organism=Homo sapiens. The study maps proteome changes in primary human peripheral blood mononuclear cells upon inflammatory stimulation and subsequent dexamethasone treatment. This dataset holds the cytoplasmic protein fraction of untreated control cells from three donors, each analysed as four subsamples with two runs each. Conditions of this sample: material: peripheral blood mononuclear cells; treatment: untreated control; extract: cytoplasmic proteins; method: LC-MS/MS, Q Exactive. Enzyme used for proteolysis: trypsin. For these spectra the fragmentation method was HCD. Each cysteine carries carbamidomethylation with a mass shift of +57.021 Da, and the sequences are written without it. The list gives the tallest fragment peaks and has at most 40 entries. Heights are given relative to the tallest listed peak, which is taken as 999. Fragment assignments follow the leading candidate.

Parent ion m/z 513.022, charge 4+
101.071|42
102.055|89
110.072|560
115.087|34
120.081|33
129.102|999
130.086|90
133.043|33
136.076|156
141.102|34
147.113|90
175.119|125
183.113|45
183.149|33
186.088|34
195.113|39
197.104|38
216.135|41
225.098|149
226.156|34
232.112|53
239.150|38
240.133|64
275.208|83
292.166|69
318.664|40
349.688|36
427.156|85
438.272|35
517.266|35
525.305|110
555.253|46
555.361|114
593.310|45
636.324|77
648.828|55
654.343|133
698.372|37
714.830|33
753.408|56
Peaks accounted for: 129.102 y1-H2O, 110.072 immonium H, 136.076 immonium Y, 225.098 b2, 654.343 y5, 525.305 y4, 147.113 y1, 130.086 y1-NH3, 102.055 immonium E, 427.156 b4, 275.208 y2, 636.324 y5-H2O, 292.166 internal-YK, 753.408 y6, 648.828 b12++, 555.253 b5, 101.071 immonium Q, 216.135 internal-SK, 318.664 b6-H2O++, 197.104 a2, 698.372 b13++, 438.272 y3, 186.088 internal-GQ
Plausible peptides: {"HSSDKVSKLEGQVESYKK": 0.99}
Theoretical neutral mass: 2048.0538 Da
Matched intensity: 79%
Protein match: Protein Hook homolog 3 (HOOK3, Q86VS8)
Species: Homo sapiens
Observed mass: 2048.059 Da
Order taken from the database: H1-S2, S3-D4, V6-Q12